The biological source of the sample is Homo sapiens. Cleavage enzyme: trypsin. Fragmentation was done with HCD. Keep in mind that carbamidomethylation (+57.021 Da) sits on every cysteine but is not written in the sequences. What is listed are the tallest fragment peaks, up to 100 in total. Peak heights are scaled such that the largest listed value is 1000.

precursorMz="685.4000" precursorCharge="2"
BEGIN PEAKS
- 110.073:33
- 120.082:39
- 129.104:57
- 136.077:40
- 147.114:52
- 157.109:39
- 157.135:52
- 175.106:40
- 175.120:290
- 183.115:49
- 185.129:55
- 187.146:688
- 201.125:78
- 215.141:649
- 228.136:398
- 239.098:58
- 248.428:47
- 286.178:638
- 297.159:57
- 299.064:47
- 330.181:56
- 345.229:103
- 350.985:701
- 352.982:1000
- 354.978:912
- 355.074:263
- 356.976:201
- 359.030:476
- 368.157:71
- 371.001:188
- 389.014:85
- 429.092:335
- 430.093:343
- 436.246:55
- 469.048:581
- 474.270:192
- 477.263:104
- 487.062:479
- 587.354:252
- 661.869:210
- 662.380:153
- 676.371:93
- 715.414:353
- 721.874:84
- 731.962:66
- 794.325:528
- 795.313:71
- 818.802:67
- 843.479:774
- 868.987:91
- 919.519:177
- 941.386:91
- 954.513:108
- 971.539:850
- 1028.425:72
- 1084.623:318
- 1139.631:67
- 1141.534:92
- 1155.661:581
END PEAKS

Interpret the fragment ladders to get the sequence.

The precursor is at m/z 685.4000, its charge is 2+, and its neutral mass is 1368.785 Da.

Stepping through the y ions from the C-terminus, beginning from water plus a proton (19.018):
y1 175.120: +156.102 = R
y3 345.229: +170.109 = possibly A + V, or G + L/I
y4 474.270: +129.041 = a gap consistent with E
y5 587.354: +113.084 = L/I
y6 715.414: +128.060 = Q
y7 843.479: +128.065 = Q
y8 971.539: +128.060 = Q
y9 1084.623: +113.084 = L/I
y10 1155.661: +71.038 = A
The gap from the last y ion to the whole peptide (MH+) is 214.13, which corresponds to possibly L/I + T

We read the b series from the N-terminus, starting from a proton (1.007):
b2 215.141: +214.134 = possibly L/I + T
b3 286.178: +71.037 = A

Sequence with mass gaps: <gap 214.134>ALQQQL<gap 129.041><gap 170.109>R. I and L are not distinguished.

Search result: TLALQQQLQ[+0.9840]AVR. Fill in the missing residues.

TL accounts for the 214.134 gap (calc. 214.132).
Q[+0.9840] accounts for the 129.041 gap (calc. 129.043).
AV accounts for the 170.109 gap (calc. 170.106).
Peptide mass: 1368.773 Da (calculated).

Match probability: 0.99
Fragment assignments: 175.120 is y1 | 345.229 is y3 | 474.270 is y4 | 587.354 is y5 | 715.414 is y6 | 843.479 is y7 | 971.539 is y8 | 1084.623 is y9 | 1155.661 is y10 | 215.141 is b2 | 286.178 is b3 | 157.109 is y1-H2O | 954.513 is y8-NH3 | 187.146 is a2